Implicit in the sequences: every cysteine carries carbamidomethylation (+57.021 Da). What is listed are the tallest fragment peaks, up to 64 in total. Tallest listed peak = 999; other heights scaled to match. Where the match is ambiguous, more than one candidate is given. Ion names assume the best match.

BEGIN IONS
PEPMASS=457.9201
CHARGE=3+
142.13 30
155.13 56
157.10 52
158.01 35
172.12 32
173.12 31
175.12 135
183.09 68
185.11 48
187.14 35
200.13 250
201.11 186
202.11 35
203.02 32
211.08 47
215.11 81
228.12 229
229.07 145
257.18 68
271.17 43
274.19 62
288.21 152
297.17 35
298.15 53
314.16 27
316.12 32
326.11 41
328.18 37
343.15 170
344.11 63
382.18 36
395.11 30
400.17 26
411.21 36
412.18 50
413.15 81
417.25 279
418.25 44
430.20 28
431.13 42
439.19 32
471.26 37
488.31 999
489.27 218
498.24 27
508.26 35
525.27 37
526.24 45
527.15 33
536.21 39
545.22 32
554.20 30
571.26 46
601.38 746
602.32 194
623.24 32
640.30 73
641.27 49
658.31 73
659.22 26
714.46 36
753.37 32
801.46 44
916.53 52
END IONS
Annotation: 175.12 [y(1)+ +R] | 274.19 [y(2)+ +V] | 417.25 [y(3)+ +E(me)] | 488.31 [y(4)+ +A] | 601.38 [y(5)+ +I] | 714.46 [y(6)+ +I] | 801.46 [y(7)+ +S] | 916.53 [y(8)+ +D] | 228.12 [b(2)+ +NL] | 343.15 [b(3)+ +D] | 571.26 [b(5)+ +LD] | 658.31 [b(6)+ +S] | 157.10 [y(1)-H2O+] | 257.18 [y(2)-NH3+] | 471.26 [y(4)-NH3+] | 211.08 [b(2)-NH3+] | 326.11 [b(3)-NH3+] | 439.19 [b(4)-NH3+] | 640.30 [b(6)-H2O+] | 753.37 [b(7)-H2O+] | 200.13 [a(2)+] | 418.25 [y(3)+ 13C] | 489.27 [y(4)+ 13C] | 602.32 [y(5)+ 13C] | 659.22 [b(6)+ 13C]
What it could be:
1. NLDLDSIIAE(me)VR	85%
2. something else	15%
Calculated monoisotopic mass: 1370.7405 Da
Precursor mass error: -1.5 ppm
Share of listed intensity explained: 67%
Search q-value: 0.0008
Neutral mass: 1370.738 Da
Order not shown by the fragments: N1-L2

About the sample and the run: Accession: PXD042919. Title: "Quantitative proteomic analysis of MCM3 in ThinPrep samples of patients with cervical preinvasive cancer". This sample is of Homo sapiens origin. Pilot clinical proteomics study testing whether proteins measured in residual ThinPrep cervical cytology samples (notably MCM3 and EVPL) can discriminate women with no lesion (NILM), ASC-US and low-grade lesion or worse (≥LSIL). These runs are the label-free DDA shotgun analyses of individual patient ThinPrep samples, measured in monthly batches on two Orbitrap instruments; targeted PRM was used for quantification. Sample conditions: material: cervical cytology cells (ThinPrep liquid-based sample); method: Orbitrap Fusion, DDA. Digested with trypsin. Fragment tolerance: 0.5 m/z.